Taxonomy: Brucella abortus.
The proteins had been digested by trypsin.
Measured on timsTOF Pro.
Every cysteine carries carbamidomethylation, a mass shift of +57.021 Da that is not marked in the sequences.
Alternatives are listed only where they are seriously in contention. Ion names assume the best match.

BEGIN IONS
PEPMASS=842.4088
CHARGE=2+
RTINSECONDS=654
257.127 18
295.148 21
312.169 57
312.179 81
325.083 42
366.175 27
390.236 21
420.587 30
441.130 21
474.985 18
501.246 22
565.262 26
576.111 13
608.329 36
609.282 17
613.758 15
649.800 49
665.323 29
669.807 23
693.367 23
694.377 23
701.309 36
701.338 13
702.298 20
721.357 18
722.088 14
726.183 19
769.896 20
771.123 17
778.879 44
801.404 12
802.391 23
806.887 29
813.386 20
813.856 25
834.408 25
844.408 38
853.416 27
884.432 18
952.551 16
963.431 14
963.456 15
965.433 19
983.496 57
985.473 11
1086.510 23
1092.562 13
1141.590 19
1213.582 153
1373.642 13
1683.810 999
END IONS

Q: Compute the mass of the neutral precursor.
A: Evaluating 2 × (m/z − 1.00728) gives 1682.803 Da.

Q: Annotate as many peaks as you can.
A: prec (1683.810), y9 (1213.582), y2 (312.179), b9 (983.496), y5 (701.309), y13^2 (806.887), a7 (693.367), y2-17 (295.148), b7 (721.357), b8 (884.432), b3 (257.127), y7 (963.456)

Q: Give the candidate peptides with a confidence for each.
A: AGQVDHIYVHHDHR (high, 99%)

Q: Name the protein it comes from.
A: Acetyltransferase, GNAT family (BruAb1_1881, Q57AZ1), residues 82 to 95.